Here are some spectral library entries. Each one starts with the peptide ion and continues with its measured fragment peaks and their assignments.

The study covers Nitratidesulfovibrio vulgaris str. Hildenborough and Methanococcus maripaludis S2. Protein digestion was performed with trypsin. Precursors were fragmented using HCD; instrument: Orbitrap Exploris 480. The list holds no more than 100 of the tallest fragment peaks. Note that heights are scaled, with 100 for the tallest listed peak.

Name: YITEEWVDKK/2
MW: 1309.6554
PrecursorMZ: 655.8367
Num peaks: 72
114.939 1
114.950 3
120.081 4
129.102 13 y1-H2O
130.086 3 y1-NH3
136.076 47 immonium Y
147.113 7 y1
159.091 1 immonium W
175.120 2
187.145 1 int IT-CO
203.103 2 int TE-CO
215.140 1 int IT
226.118 2
231.098 5 int TE
244.130 2 int DK
249.135 1
249.160 83 a2
257.197 2 y2-H2O
275.208 16 y2
277.155 20 b2
316.131 1 int EW
343.202 1
360.141 6 int TEE
360.194 2 b3-H2O
372.224 1 y3-H2O
378.203 5 b3
390.235 10 y3
401.181 2 int WVD
415.191 1
428.236 1
445.171 1 int EEW
458.231 1 y7-H2O++
460.251 1
489.232 1 b4-H2O
489.307 6 y4
507.243 1 b4
508.758 2 y8-H2O++
517.762 16 y8++
530.221 1 int EWVD
546.219 5 int TEEW
565.298 2 y9-H2O++
574.306 6 y9++
588.301 1
617.298 1
618.281 1 b5-H2O
627.279 1
636.290 2 b5
638.333 2
645.288 4
646.830 6 p-H2O++
675.384 13 y5
719.342 3
758.356 2
760.314 4
786.414 3 y6-H2O
787.434 1
804.428 15 y6
832.422 2
887.395 3
888.407 3
906.418 2
915.463 2 y7-H2O
933.470 16 y7
980.492 1
986.463 2
990.494 1
1016.505 6 y8-H2O
1034.517 100 y8
1036.437 1
1044.507 1
1133.529 2
1147.601 7 y9
Assignment confidence: 99%

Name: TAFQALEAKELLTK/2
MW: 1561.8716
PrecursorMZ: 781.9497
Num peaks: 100
101.071 18 immonium Q
104.053 5
110.072 11
120.081 97 immonium F
129.103 40 y1-H2O
130.087 18 y1-NH3
136.076 11
145.098 33 a2
147.113 42 y1
165.103 22
173.093 52 b2
175.120 6
183.149 5
185.129 6 int AL
187.073 7
200.104 7 int QA
230.151 9 y2-H2O
246.183 7
248.162 56 y2
259.110 6
275.141 9
276.136 59 int FQ
302.151 5 b3-H2O
313.189 5 int QAL
318.113 8
320.162 29 b3
337.191 19
339.205 11
347.173 28 int AFQ
355.162 8
361.247 21 y3
418.211 6 int AFQA
430.213 5 b4-H2O
448.221 22 b4
469.279 38
474.242 6
474.331 16 y4
484.314 5 int KELL
491.264 6 a5
501.249 16 b5-H2O
502.235 11 b5-NH3
519.259 29 b5
555.362 5
558.337 10 y10++
571.313 8
603.378 19 y5
613.365 14 y11-H2O++
613.859 25 y11-NH3++
614.353 21
615.324 5
622.370 23 y11++
632.345 12 b6
642.349 7
656.404 6
669.397 5
678.386 16
684.397 14
695.904 63 y12++
696.405 63 y12++ 13C
717.411 5
731.465 27 y6
731.922 14
743.381 5 b7-H2O
751.408 6
755.433 10
761.388 9 b7
772.934 26 p-H2O++
785.448 7
797.489 8
802.508 50 y7
832.425 8 b8
855.503 11
868.523 11
898.531 6
913.543 9 y8-H2O
915.982 5
924.506 7
931.550 72 y8
959.586 5
960.563 6
968.591 7
969.577 8
1030.601 10
1031.591 8
1044.636 78 y9
1089.561 17 b10
1096.641 6
1097.655 11 y10-H2O
1115.672 100 y10
1131.658 7
1132.662 11
1202.653 15 b11
1208.682 7
1218.605 5
1226.705 16 y11-NH3
1243.732 28 y11
1315.724 11 b12
1317.688 15
1390.800 10 y12
1416.756 11
Assignment confidence: 99%